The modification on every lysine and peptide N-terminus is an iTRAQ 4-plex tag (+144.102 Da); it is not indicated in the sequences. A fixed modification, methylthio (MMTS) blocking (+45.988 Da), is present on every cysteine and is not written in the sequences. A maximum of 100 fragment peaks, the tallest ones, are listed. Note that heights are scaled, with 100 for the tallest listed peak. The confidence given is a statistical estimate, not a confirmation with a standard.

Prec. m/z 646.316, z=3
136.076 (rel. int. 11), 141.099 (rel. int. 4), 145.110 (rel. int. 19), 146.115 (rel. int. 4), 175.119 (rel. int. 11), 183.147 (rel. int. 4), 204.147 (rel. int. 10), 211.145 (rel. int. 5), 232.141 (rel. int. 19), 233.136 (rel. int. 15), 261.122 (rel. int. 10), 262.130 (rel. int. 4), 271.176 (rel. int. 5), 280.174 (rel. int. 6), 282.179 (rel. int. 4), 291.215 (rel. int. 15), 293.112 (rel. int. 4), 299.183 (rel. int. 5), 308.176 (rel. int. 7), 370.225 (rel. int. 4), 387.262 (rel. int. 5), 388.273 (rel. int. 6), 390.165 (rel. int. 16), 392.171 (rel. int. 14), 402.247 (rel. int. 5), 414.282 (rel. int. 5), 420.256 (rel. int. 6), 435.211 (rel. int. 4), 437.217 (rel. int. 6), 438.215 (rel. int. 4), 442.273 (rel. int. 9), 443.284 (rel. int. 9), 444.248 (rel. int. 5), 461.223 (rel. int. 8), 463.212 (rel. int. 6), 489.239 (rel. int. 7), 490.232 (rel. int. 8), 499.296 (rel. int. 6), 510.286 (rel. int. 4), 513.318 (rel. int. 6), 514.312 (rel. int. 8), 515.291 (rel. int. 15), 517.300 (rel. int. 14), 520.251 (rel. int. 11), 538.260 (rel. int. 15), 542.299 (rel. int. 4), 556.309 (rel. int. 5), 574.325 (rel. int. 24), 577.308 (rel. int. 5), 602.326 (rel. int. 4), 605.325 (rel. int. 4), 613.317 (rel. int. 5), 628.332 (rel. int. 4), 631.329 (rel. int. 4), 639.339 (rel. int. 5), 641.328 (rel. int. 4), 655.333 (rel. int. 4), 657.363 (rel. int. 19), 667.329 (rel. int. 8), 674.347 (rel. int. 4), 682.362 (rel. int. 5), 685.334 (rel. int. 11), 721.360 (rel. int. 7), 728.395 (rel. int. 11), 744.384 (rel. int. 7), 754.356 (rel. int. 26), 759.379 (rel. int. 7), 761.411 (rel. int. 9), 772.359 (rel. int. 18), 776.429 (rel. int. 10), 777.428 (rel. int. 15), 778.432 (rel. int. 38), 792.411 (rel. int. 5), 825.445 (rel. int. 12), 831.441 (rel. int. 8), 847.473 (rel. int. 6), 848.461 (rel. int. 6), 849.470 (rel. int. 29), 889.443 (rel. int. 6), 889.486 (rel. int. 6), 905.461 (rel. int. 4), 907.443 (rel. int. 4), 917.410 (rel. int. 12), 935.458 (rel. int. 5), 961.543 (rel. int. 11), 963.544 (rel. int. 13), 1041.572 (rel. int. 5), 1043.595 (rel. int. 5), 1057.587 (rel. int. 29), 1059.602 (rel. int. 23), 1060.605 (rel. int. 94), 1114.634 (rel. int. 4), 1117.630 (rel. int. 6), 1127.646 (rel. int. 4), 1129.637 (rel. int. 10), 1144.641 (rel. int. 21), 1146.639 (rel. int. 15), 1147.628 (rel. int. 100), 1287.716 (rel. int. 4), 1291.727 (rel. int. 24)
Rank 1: YETFSYLPAM(+15.99)GPEK
Chance of being right: 0.99
Close rivals: none
Mods: oxidation on M10 | Theoretical neutral mass: 1935.9532 Da | Bond coverage: 12 of 13 | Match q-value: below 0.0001 | Precursor neutral mass: 1935.926 Da | Order not fixed by the main ion series: Y6-L7
Peak annotations:
m/z 136.076: immonium Y
m/z 145.110: intact tag
m/z 146.115: intact tag M+1
m/z 280.174: a1
m/z 291.215: y1
m/z 308.176: b1
m/z 402.247: y2-H2O
m/z 420.256: y2
m/z 437.217: b2
m/z 499.296: y3-H2O
m/z 517.300: y3
m/z 520.251: b3-H2O
m/z 538.260: b3
m/z 574.325: y4
m/z 657.363: y5-CH4SO
m/z 667.329: b4-H2O
m/z 685.334: b4
m/z 721.360: y5
m/z 754.356: b5-H2O
m/z 772.359: b5
m/z 792.411: y6
m/z 889.443: y7
m/z 917.410: b6-H2O

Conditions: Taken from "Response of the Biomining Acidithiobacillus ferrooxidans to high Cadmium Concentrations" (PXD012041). This sample is of Acidithiobacillus ferrooxidans ATCC 53993 origin. Experimental condition: strain: ATCC 53993; material: cells; itraq mix: control (114), adapted to 100 mM CdSO4 (115), 60 min shock in 75 mM CdSO4 (116). The proteins were cleaved with trypsin. Source instrument: TripleTOF 5600.